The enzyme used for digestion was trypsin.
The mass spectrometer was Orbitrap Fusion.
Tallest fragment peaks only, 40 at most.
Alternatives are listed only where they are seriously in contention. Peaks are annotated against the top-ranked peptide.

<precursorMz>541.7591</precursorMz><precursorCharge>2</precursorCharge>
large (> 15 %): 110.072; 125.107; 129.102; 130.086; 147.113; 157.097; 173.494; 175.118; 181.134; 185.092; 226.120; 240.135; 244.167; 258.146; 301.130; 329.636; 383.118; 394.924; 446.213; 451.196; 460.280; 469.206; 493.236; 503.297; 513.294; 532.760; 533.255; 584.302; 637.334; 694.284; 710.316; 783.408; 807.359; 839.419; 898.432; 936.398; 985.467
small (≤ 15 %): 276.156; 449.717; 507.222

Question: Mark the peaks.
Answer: 147.113 is y1+, 276.156 is y2+, 460.280 is y4+, 783.408 is y7+, 898.432 is y8+, 449.717 is y8++, 985.467 is y9+, 493.236 is y9++, 185.092 is b2+, 694.284 is b7+, 807.359 is b8+, 936.398 is b9+, 129.102 is y1-H2O+, 130.086 is y1-NH3+, 258.146 is y2-H2O+, 157.097 is a2+, 532.760 is precursor-H2O++, 533.255 is precursor-NH3++, 110.072 is immonium H

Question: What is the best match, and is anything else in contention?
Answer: PSDGHEALEK, probability 99%

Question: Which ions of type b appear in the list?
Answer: b2, b7, b8 and b9.

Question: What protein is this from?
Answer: TRIO and F-actin-binding protein (TRIOBP, Q9H2D6), residues 2061 to 2070.

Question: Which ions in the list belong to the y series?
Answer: y1, y2, y4, y7, y8 and y9.

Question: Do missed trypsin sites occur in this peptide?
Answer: Missed cleavages: none.